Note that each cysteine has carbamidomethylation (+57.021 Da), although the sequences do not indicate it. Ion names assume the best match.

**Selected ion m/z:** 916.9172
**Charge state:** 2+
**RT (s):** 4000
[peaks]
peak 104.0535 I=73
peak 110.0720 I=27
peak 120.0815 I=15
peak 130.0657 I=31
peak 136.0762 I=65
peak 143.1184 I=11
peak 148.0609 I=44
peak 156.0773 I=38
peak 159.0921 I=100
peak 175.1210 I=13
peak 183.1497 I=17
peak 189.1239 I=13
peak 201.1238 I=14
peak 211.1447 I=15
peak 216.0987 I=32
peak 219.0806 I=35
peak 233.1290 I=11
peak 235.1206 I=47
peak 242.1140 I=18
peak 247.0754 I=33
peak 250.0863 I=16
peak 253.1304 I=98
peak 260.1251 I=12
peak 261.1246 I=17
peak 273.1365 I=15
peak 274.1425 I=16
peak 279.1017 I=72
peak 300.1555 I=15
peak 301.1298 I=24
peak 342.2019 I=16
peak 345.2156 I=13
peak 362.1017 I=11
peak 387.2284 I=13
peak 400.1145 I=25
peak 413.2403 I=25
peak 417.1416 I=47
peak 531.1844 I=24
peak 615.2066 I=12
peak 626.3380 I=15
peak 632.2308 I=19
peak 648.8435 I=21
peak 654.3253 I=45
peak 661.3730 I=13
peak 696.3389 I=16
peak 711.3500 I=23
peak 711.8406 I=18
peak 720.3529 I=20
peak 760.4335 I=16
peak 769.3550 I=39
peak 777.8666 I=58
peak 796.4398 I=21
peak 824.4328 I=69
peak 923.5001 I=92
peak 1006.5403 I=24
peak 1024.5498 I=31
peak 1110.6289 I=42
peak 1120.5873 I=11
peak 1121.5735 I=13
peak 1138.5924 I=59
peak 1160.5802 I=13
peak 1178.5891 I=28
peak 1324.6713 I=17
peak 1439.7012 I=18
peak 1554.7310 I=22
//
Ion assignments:
- y1 +E, 148.0609
- y2 +M, 279.1017
- b2 +YP, 261.1246
- b8, 923.5001
- b9 +T, 1024.5498
- b10 +N, 1138.5924
- b11 +W, 1324.6713
- b12 +D, 1439.7012
- b12^2+, 720.3529
- b13 +D, 1554.7310
- b13^2+, 777.8666
- b9-H2O, 1006.5403
- b10-H2O, 1120.5873
- b10-NH3, 1121.5735
- b11-NH3^2+, 654.3253
- b12-H2O^2+, 711.3500
- b12-NH3^2+, 711.8406
- b13-NH3^2+, 769.3550
- a2, 233.1290
- int(PI-CO), 183.1497
- int(PI), 211.1447
- int(TN), 216.0987
- int(DM-CO), 219.0806
- int(DM), 247.0754
- int(NW-CO), 273.1365
- int(NW), 301.1298
- int(DDM), 362.1017
- int(WDD), 417.1416
- int(NWDD), 531.1844
- M immonium, 104.0535
- H immonium, 110.0720
- Y immonium, 136.0762
- W immonium, 159.0921
Possible peptides: {"YPIEHGIITNWDDME": 0.99}
Mods: none
Molecular formula: C82H117N19O27S
Error: +6.1 ppm
Share of listed intensity explained: 61%
Bond coverage: 8 of 14
Observed mass: 1831.820 Da
Cleavage: one end was not made by the enzyme
Stretches of unproven order: Y1-P2, I3-I8

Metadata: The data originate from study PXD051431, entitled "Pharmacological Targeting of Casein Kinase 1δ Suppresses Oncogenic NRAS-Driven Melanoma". Species of origin: Homo sapiens. Sample details: strain: SK-MEL-103; material: cells; treatment: bait: FLAG-S-NRAS Q61R; extract: tandem affinity purification (anti-FLAG then S-protein). The peptides come from proteins digested with trypsin. Instrument and fragmentation method: Q Exactive, HCD.